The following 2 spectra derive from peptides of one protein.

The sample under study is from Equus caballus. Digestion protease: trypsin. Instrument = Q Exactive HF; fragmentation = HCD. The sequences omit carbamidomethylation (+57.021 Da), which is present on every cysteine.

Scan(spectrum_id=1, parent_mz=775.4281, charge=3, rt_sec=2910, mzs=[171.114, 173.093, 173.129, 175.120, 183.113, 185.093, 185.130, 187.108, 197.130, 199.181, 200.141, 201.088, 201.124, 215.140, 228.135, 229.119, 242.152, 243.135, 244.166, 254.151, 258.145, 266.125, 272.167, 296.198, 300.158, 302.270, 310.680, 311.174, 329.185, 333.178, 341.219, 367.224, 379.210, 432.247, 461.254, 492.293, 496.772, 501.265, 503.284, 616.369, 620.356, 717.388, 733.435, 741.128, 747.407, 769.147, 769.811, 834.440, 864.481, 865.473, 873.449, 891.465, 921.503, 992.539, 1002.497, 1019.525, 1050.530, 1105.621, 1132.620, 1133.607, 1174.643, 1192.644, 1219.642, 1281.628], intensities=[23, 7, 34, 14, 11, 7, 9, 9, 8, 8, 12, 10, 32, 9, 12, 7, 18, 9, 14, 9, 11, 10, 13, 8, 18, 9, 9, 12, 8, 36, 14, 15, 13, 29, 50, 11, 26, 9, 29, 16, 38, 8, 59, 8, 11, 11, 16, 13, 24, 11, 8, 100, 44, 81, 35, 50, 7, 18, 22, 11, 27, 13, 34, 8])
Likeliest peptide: HQILQLMGALSLQGSMLAVGEK
ID confidence: 0.99
Annotated peaks: 171.114 [internal AV]; 173.129 [internal LS-CO]; 183.113 [internal LS-H2O]; 185.130 [internal AL]; 201.124 [internal LS]; 228.135 [internal AVG]; 242.152 [internal QI]; 258.145 [y2-H2O]; 266.125 [b2]; 310.680 [b5(2+)]; 311.174 [internal SLQ-H2O]; 329.185 [internal SLQ]; 333.178 [y3]; 341.219 [internal LAVG]; 367.224 [b6(2+)]; 379.210 [b3]; 432.247 [y4]; 461.254 [b8(2+)]; 492.293 [b4]; 496.772 [b9(2+)]; 501.265 [y10-H2O(2+)]; 503.284 [y5]; 616.369 [y6]; 620.356 [b5]; 733.435 [b6]; 747.407 [y7]; 834.440 [y8]; 864.481 [b7]; 873.449 [y9-H2O]; 891.465 [y9]; 921.503 [b8]; 992.539 [b9]; 1002.497 [y10-NH3]; 1019.525 [y10]; 1105.621 [b10]; 1132.620 [y11]; 1174.643 [b11-H2O]; 1192.644 [b11]; 1219.642 [y12]

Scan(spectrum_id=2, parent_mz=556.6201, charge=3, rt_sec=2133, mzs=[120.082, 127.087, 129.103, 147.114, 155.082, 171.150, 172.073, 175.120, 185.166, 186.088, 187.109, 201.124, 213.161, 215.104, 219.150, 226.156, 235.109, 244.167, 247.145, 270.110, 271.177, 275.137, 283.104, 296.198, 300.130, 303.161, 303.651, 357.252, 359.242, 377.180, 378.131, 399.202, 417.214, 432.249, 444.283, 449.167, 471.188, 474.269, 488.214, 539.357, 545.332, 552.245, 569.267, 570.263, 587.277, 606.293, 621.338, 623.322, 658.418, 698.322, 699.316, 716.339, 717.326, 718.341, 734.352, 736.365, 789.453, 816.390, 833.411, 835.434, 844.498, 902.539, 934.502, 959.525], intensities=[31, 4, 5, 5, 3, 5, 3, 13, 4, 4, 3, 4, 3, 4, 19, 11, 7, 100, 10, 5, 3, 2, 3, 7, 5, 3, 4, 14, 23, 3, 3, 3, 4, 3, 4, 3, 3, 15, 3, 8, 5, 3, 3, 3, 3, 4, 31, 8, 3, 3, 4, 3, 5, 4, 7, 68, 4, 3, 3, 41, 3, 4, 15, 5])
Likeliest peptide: VFSTNGQVVDFDAIR
ID confidence: 0.99
Annotated peaks: 120.082 [Imm-F]; 172.073 [internal NG]; 175.120 [y1]; 186.088 [internal GQ]; 187.109 [internal VD-CO]; 215.104 [internal VD]; 219.150 [a2]; 235.109 [internal FS]; 247.145 [b2]; 271.177 [y2-NH3]; 300.130 [internal NGQ]; 359.242 [y3]; 378.131 [internal DFD]; 399.202 [internal NGQV]; 417.214 [b4-H2O]; 449.167 [internal DFDA]; 474.269 [y4]; 606.293 [b6]; 621.338 [y5]; 716.339 [b7-H2O]; 717.326 [b7-NH3]; 734.352 [b7]; 736.365 [y6]; 816.390 [b8-NH3]; 833.411 [b8]; 835.434 [y7]; 934.502 [y8]

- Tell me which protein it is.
  Pulmonary surfactant-associated protein A (SFTPA1, Q95L88).

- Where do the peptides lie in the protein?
  HQILQLMGALSLQGSMLAVGEK (116-137), VFSTNGQVVDFDAIR (138-152).

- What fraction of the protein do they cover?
  37 of 248 residues; coverage 15%.